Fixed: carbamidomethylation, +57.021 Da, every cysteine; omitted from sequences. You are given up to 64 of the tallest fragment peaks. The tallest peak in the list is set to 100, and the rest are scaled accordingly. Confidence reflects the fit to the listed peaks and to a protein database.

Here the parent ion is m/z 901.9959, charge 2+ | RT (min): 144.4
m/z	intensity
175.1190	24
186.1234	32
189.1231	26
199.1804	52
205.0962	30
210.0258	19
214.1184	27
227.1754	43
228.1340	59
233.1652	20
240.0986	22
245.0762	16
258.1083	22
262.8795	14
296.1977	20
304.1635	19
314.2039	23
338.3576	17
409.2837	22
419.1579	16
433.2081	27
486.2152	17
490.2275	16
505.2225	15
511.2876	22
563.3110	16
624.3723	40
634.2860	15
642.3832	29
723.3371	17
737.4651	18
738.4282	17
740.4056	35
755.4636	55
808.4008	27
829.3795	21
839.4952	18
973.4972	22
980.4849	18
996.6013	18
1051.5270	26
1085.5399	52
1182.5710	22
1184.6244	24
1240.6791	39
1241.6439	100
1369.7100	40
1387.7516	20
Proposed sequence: IISLSQLLQEDFLNVA
ID confidence: 0.99
Elemental formula: C82H135N19O26; Monoisotopic mass: 1801.9826 Da; Intensity explained: 39%; Bonds covered: 8 of 15; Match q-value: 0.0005; Stretches of unproven order: L4-Q6, L8-Q9, E10-D11, L13-N14, V15-A16
Fragment matches:
175.1190	24	unassigned
186.1234	32	unassigned
189.1231	26	y2
199.1804	52	a2
205.0962	30	unassigned
210.0258	19	unassigned
214.1184	27	unassigned
227.1754	43	b2
228.1340	59	unassigned
233.1652	20	unassigned
240.0986	22	unassigned
245.0762	16	unassigned
258.1083	22	unassigned
262.8795	14	unassigned
296.1977	20	b3-H2O
304.1635	19	unassigned
314.2039	23	b3
338.3576	17	unassigned
409.2837	22	b4-H2O
419.1579	16	unassigned
433.2081	27	unassigned
486.2152	17	int(LQED)
490.2275	16	int(DFLN)
505.2225	15	unassigned
511.2876	22	unassigned
563.3110	16	y5
624.3723	40	b6-H2O
634.2860	15	unassigned
642.3832	29	b6
723.3371	17	unassigned
737.4651	18	b7-H2O
738.4282	17	b7-NH3
740.4056	35	unassigned
755.4636	55	b7
808.4008	27	unassigned
829.3795	21	unassigned
839.4952	18	unassigned
973.4972	22	unassigned
980.4849	18	unassigned
996.6013	18	b9
1051.5270	26	unassigned
1085.5399	52	unassigned
1182.5710	22	unassigned
1184.6244	24	unassigned
1240.6791	39	b11
1241.6439	100	unassigned
1369.7100	40	b12-H2O
1387.7516	20	b12

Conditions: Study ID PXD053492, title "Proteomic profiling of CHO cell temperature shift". Organism: Cricetulus griseus. Conditions of this sample: strain: CHO-K1 (monoclonal antibody producing); material: cells; medium: SFM-II; treatment: temperature shift to 31 °C. The digesting enzyme was trypsin. Instrument: Orbitrap Eclipse, HCD.